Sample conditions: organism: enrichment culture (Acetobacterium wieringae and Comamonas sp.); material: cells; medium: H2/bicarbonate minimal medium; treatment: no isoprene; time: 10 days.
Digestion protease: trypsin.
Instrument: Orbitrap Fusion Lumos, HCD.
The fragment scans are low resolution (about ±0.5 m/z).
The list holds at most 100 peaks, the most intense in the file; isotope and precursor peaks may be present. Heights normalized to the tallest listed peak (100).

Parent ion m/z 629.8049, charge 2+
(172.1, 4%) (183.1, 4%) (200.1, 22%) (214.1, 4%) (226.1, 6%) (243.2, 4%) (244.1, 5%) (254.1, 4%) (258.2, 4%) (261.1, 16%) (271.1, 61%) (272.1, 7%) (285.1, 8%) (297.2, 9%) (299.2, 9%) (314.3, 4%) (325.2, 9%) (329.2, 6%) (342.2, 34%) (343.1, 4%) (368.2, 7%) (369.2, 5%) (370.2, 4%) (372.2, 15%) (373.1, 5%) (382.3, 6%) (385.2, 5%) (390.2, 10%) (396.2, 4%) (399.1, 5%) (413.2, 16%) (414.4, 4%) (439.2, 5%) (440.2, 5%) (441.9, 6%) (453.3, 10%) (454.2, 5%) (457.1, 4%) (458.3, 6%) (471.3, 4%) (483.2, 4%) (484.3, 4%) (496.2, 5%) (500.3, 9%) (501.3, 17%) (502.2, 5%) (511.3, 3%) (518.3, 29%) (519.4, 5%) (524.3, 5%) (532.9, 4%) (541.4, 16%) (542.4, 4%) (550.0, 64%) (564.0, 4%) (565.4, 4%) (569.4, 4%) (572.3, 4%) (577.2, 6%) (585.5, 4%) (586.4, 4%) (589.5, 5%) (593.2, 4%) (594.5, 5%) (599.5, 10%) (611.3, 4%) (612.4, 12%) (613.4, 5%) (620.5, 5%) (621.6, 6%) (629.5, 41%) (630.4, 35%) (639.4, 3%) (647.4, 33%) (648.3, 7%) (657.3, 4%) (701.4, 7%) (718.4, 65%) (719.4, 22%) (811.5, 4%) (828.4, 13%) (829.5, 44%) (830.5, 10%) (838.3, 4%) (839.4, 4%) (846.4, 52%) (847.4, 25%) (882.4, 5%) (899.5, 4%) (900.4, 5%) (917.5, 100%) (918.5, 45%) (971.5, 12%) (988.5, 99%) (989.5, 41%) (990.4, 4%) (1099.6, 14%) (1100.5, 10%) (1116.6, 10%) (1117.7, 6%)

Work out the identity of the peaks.
261.1 y2, 390.2 y3, 518.3 y4, 647.4 y5, 718.4 y6, 846.4 y7, 917.5 y8, 988.5 y9, 1116.6 y10, 271.1 b3, 342.2 b4, 413.2 b5, 541.4 b6, 612.4 b7, 372.2 y3-H2O, 500.3 y4-H2O, 501.3 y4-NH3, 701.4 y6-NH3, 828.4 y7-H2O, 899.5 y8-H2O, 900.4 y8-NH3, 971.5 y9-NH3, 1099.6 y10-NH3, 254.1 b3-NH3, 325.2 b4-NH3, 396.2 b5-NH3, 524.3 b6-NH3, 314.3 a4, 385.2 a5, 502.2 y4-NH3 iso1, 519.4 y4 iso1, 542.4 b6 iso1, 613.4 b7 iso1, 648.3 y5 iso1, 719.4 y6 iso1, 847.4 y7 iso1, 918.5 y8 iso1, 989.5 y9 iso1, 1100.5 y10-NH3 iso1, 1117.7 y10 iso1

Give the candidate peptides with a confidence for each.
AAQAAQAEQENK - 0.99

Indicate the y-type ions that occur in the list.
y2, y3, y4, y5, y6, y7, y8, y9 and y10.

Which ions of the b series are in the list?
b3, b4, b5, b6 and b7.

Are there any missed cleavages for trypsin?
None were missed.

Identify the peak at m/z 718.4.
m/z 718.4 corresponds to y6, i.e. the last 6 residues (AEQENK), charge 1+.